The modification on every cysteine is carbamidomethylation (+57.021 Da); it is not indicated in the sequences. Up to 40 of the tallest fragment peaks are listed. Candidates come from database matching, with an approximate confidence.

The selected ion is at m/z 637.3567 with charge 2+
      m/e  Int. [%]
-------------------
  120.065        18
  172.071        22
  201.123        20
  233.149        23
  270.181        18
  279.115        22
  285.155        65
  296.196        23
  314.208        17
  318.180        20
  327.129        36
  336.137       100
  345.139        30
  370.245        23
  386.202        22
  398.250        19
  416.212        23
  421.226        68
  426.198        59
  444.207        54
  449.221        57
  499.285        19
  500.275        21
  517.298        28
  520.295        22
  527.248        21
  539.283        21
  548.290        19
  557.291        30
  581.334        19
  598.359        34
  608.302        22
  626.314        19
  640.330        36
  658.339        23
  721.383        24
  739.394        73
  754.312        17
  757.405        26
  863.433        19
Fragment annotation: 120.065 y(1) +T | 233.149 y(2) +L | 517.298 y(5) +IGN | 345.139 b(4) | 444.207 b(5) +V | 557.291 b(6) +I | 658.339 b(7) +T | 757.405 b(8) +V | 386.202 y(4)-H2O | 499.285 y(5)-H2O | 500.275 y(5)-NH3 | 598.359 y(6)-H2O | 327.129 b(4)-H2O | 426.198 b(5)-H2O | 539.283 b(6)-H2O | 640.330 b(7)-H2O | 739.394 b(8)-H2O | 416.212 a(5) | 172.071 internal-GN | 201.123 internal-TV | 270.181 internal-VIG | 285.155 internal-IGN | 296.196 internal-TVI-H2O | 314.208 internal-TVI
Peptide matches:
#1 AGDTVITVIGNLT, 99%
Monoisotopic mass: 1272.6925 Da
Mass error: +5.0 ppm
Share of listed intensity explained: 60%
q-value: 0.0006
Source protein: Single-stranded DNA-binding protein (ssb, A0A0V8RZ11)
Neutral mass: 1272.699 Da
Order taken from the database: A1-T4, I9-N11

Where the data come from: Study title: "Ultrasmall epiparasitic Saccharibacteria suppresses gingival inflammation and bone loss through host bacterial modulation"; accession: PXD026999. organism=Schaalia odontolytica. Sample conditions: material: cell wall; medium: brain heart infusion (BHI) broth; time: 24 h growth; extract: mutanolysin-released cell wall proteins. The digestion used trypsin. Acquisition instrument: Orbitrap Fusion.